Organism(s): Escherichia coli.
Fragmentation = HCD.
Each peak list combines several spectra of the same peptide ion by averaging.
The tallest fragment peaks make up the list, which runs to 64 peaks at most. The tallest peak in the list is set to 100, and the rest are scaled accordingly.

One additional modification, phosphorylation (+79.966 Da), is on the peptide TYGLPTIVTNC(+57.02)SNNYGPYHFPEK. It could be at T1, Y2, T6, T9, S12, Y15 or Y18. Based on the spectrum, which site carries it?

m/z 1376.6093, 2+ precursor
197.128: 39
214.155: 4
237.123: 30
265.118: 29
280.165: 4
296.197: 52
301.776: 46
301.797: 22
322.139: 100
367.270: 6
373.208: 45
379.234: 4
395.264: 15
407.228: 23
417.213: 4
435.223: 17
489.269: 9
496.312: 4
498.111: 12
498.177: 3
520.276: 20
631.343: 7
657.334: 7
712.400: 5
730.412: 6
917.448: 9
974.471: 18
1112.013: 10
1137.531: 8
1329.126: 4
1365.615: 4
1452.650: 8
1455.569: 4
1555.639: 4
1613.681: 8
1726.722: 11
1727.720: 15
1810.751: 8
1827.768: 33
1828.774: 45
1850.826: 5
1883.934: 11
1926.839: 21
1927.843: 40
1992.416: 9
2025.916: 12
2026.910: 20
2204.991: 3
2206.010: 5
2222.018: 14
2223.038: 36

y15+ at 1827.768 and y16+ at 1926.839: consistent with T6, not with T9. With the modification on T6 there is a fit to b2+ at 265.118, b3+ at 322.139 and b4+ at 435.223; with it on Y2 there is not. Ion evidence (b2+ at 265.118, b3+ at 322.139 and b4+ at 435.223) fits T6, not T1. The modification resides on T6; written in full, TYGLPT(+79.97)IVTNC(+57.02)SNNYGPYHFPEK.

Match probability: 99%
Ion assignments:
  322.139 b3+
  1828.774 y15+ iso1
  373.208 y3+
  1927.843 y16+ iso1
  1827.768 y15+
  237.123 a2+
  265.118 b2+
  407.228 a4+
  1926.839 y16+
  520.276 y4+
  974.471 y8+
  435.223 b4+
  1727.720 y14+ iso1
  1726.722 y14+
  917.448 y7+
  1452.650 y12+
  1137.531 y9+
  1810.751 y15-NH3+
  657.334 y5+
  417.213 b4-H2O+
  1365.615 y11+